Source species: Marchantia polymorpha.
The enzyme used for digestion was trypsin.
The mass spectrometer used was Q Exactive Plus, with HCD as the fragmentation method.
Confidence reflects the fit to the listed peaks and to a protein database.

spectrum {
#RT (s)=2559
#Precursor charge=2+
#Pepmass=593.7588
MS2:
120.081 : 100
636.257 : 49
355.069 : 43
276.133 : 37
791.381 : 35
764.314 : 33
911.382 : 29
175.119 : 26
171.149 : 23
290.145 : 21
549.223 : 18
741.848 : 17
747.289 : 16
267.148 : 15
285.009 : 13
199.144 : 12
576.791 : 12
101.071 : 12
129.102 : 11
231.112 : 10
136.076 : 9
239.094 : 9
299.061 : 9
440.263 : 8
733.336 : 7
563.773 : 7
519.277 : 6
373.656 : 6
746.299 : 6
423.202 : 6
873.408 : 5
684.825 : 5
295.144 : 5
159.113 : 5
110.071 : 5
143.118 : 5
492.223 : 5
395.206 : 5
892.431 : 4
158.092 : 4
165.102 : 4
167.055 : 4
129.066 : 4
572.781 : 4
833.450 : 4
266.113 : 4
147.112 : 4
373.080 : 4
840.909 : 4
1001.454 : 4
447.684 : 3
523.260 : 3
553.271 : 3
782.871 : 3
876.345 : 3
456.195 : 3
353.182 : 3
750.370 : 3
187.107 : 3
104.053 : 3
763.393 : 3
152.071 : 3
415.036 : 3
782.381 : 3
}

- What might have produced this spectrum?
    GAFFQSGSDDR (confidence 99%)

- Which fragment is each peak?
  {"101.071": "a2", "120.081": "imm(F)", "129.066": "b2", "158.092": "y1-NH3", "175.119": "y1", "266.113": "y5-H2O^2", "267.148": "int FF-CO", "276.133": "b3", "290.145": "y2", "295.144": "int FF", "373.656": "y7-H2O^2", "395.206": "a4", "423.202": "b4", "447.684": "y8-NH3^2", "456.195": "y8^2", "549.223": "y5", "636.257": "y6", "746.299": "y7-H2O", "747.289": "y7-NH3", "764.314": "y7", "911.382": "y8"}